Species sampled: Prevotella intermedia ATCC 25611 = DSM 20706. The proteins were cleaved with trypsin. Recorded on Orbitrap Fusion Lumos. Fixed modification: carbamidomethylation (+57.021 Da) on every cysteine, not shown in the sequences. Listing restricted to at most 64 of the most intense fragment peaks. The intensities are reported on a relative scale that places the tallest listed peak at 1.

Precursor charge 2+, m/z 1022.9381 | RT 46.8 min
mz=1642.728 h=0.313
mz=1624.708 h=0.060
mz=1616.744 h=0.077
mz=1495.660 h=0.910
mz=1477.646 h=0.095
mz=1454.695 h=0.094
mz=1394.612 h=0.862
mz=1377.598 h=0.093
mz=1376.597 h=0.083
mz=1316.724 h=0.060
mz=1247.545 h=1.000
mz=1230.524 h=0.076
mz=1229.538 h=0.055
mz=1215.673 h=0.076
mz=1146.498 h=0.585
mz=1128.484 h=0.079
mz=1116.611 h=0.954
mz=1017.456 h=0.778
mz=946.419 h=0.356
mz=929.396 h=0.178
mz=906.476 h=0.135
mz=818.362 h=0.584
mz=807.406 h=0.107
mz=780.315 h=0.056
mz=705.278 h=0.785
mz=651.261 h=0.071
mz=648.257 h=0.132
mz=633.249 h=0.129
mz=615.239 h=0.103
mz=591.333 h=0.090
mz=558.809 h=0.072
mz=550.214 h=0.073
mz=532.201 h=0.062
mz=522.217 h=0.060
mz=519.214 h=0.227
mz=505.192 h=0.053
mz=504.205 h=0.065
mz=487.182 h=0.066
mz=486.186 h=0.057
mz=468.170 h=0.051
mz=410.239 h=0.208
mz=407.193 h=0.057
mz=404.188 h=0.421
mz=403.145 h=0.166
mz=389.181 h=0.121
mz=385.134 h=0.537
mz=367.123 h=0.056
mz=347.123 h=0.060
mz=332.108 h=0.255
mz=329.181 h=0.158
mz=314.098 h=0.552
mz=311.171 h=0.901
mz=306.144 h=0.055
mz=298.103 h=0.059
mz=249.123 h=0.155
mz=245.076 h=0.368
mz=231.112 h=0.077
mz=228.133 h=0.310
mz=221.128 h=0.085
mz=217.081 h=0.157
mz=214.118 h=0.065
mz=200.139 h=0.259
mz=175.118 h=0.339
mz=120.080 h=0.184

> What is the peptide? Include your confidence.
DESAFTFTEAQLGEDNDR
Probability: 0.99
Also possible: none in contention

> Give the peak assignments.
ion	m/z
y11	1247.545
y13	1495.660
y12	1394.612
y6	705.278
y9	1017.456
y10	1146.498
y7	818.362
b3-H2O	314.098
b4-H2O	385.134
y3	404.188
b2	245.076
y8	946.419
y1	175.118
y14	1642.728
b3	332.108
y4	519.214
Imm-F	120.080
y8-NH3	929.396
b4	403.145
a2	217.081
int. FT	249.123
y5	648.257
b6-H2O	633.249
y13-H2O	1477.646
y12-NH3	1377.598
int. FT-CO	221.128
y12-H2O	1376.597
y10-H2O	1128.484
int. FT-H2O	231.112
y11-NH3	1230.524
b5	550.214
b6	651.261
b5-H2O	532.201
a5	522.217
y14-H2O	1624.708
int. SAFT	407.193
b7-H2O	780.315
int. SAF	306.144
y11-H2O	1229.538

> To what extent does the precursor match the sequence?
The calculated value is m/z 1022.9402, and the resulting error is -2.0 ppm.

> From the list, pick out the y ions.
y1, y3, y4, y5, y6, y7, y8, y9, y10, y11, y12, y13 and y14.

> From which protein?
TonB-dependent receptor (CUC04_01990, A0A2G9IFD4), residues 39 to 56 (shared; other genes: 11).

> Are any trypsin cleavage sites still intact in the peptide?
Missed sites: 0.